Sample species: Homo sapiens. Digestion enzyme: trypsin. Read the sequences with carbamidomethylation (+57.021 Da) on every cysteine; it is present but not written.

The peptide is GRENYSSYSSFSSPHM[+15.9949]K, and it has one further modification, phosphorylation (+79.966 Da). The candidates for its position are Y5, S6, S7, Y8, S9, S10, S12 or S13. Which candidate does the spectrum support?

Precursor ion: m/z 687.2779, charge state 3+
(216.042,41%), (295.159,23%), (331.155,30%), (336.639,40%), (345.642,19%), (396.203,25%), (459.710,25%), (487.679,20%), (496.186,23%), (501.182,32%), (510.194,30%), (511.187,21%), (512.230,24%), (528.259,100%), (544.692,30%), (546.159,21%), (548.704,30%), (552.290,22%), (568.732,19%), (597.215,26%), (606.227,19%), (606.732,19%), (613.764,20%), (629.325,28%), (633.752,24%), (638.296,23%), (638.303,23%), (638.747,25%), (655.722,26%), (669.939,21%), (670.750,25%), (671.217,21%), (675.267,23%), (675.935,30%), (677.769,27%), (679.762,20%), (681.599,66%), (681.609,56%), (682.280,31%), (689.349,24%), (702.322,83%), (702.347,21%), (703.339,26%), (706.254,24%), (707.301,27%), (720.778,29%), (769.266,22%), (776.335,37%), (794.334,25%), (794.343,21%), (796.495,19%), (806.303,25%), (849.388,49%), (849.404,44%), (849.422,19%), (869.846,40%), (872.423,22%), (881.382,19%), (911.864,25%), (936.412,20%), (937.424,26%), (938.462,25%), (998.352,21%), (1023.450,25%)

The residue carrying it is Y8: GRENYSSY[+79.9663]SSFSSPHM[+15.9949]K. Y8 fits y10++ at 633.752 and b7 at 794.343; the alternative, S7, fails to. The fragment evidence, y9++ at 512.230 and y9 at 1023.450, agrees with Y8 but not with S9. Looking at y10++ at 633.752, b6 at 707.301 and b7 at 794.343, the match is with Y8, not with S6.

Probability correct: 90%
What each peak is: y4 528.259, y6 +SS 702.322, y7 +F 849.388, y8 +S 936.412, y9 +S 1023.450, y9++ 512.230, y10++ +Y[+79.9663] 633.752, y12++ +SS 720.778, b6 707.301, b7 +S 794.343, b10++ +Y[+79.9663]SS 606.227, b11++ +F 679.762, y8-CH4SO 872.423, y8-H2O++ 459.710, b6-NH3++ 345.642, b7-H2O 776.335, b8-H2O++ 510.194, b10-H2O++ 597.215, b11-H2O++ 670.750, b14-H2O++ 806.303, prec-NH3+++ 681.599, imm Y(ph) 216.042, b10++ isotope 606.732